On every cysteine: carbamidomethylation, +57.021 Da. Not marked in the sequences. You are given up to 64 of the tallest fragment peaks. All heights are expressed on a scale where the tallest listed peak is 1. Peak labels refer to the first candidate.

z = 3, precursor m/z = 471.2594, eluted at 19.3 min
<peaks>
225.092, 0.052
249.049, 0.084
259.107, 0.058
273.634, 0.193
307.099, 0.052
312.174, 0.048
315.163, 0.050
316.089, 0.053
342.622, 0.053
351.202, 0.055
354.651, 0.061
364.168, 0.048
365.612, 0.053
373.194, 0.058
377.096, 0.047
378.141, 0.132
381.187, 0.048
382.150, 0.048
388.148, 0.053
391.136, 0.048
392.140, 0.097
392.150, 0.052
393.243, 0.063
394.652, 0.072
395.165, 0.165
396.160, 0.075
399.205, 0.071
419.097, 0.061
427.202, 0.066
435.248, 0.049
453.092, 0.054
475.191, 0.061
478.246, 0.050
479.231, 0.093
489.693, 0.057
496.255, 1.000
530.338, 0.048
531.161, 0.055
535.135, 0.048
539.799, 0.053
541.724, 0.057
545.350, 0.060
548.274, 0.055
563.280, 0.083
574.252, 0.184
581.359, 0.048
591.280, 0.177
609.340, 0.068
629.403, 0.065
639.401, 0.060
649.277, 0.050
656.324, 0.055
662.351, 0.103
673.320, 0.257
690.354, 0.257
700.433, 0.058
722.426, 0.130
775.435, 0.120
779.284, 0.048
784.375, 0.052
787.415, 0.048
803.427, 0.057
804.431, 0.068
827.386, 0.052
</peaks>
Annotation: 312.174 -> y2, 378.141 -> b3-NH3, 395.165 -> b3, 399.205 -> y3, 475.191 -> b4-NH3, 478.246 -> y4-H2O, 479.231 -> y4-NH3, 496.255 -> y4, 574.252 -> b5-NH3, 591.280 -> b5, 609.340 -> y5, 662.351 -> a6, 673.320 -> b6-NH3, 690.354 -> b6, 722.426 -> y6, 775.435 -> a7, 803.427 -> b7
Top hit: QEHPVVLLPSHR (prob. 0.99)
Bond coverage: 7 of 11
Termini: one end was not made by the enzyme

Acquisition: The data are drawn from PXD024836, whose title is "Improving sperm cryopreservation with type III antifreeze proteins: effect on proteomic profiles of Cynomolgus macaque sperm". Enzyme: trypsin. Note that the instrument was timsTOF Pro.